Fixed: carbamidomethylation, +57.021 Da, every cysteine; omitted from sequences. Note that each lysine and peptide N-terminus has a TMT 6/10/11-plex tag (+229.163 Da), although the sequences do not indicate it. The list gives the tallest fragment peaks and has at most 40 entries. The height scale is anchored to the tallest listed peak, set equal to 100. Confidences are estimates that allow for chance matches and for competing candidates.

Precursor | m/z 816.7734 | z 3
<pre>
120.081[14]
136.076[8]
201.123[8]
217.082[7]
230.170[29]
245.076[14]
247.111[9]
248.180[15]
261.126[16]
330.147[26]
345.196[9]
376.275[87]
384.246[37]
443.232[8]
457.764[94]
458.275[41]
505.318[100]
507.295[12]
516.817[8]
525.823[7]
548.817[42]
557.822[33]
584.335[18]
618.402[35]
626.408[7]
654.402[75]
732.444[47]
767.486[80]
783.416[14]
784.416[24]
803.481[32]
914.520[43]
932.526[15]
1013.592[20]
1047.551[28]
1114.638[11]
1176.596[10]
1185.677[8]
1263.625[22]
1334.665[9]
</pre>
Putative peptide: DIPVIM[+15.9949]VTASEDEANLEK
Confidence: 0.99
Elemental formula: C100[13C]8H180N22[15N]2O37S; Theoretical neutral mass: 2447.2871 Da; Mass error: +4.6 ppm; Share of listed intensity explained: 73%; Bond coverage: 15 of 17; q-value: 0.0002; Residues whose order the peaks leave open: I2-V4
Marked peaks:
m/z 201.123: internal-VT
m/z 217.082: internal-SE
m/z 230.170: intact tag
m/z 245.076: internal-ED
m/z 247.111: internal-M[+15.9949]V
m/z 261.126: internal-IM[+15.9949]
m/z 345.196: b1
m/z 376.275: y1
m/z 457.764: y6-H2O++
m/z 505.318: y2
m/z 618.402: y3
m/z 626.408: a4
m/z 654.402: b4
m/z 732.444: y4
m/z 767.486: b5
m/z 803.481: y5
m/z 914.520: b6
m/z 932.526: y6
m/z 1013.592: b7
m/z 1047.551: y7
m/z 1114.638: b8
m/z 1176.596: y8
m/z 1185.677: b9
m/z 1263.625: y9
m/z 1334.665: y10

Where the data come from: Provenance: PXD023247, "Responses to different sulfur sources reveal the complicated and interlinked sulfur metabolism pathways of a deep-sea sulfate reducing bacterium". Sampled organism(s): Oceanidesulfovibrio marinus. Conditions of this sample: run type: fraction series; strain: CS1; material: cells. Protein cleavage by trypsin. The instrument in this experiment was Q Exactive Plus; ions were fragmented by HCD.